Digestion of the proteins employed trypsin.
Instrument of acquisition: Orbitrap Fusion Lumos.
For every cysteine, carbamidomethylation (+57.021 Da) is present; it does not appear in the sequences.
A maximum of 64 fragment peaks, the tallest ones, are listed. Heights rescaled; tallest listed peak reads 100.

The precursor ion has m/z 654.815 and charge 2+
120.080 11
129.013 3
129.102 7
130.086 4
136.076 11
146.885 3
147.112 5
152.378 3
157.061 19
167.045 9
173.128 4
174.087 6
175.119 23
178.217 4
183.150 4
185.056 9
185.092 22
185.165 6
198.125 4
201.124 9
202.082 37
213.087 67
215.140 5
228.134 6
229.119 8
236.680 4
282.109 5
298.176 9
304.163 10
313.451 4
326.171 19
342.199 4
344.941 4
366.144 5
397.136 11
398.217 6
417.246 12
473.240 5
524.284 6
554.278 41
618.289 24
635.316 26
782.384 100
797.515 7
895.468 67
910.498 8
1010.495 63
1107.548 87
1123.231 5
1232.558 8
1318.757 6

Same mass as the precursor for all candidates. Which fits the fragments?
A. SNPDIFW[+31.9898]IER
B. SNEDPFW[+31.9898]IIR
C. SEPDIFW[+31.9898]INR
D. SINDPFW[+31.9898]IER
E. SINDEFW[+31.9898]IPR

SNPDIFW[+31.9898]IER, choice A. The number of matched b and y ions is 10 for A, 4 for B, 1 for C, 6 for D and 2 for E.

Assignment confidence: 90%
Identified fragments: 120.080 is F immonium; 174.087 is a2; 175.119 is y1; 185.056 is b2-NH3; 185.092 is internal PD-CO; 201.124 is internal DI-CO; 202.082 is b2; 213.087 is internal PD; 229.119 is internal DI; 282.109 is b3-NH3; 304.163 is y2; 326.171 is internal PDI; 366.144 is internal FW[+31.9898]; 397.136 is b4-NH3; 417.246 is y3; 473.240 is internal PDIF; 554.278 is y8(2+); 618.289 is y4-NH3; 635.316 is y4; 782.384 is y5; 895.468 is y6; 1010.495 is y7; 1107.548 is y8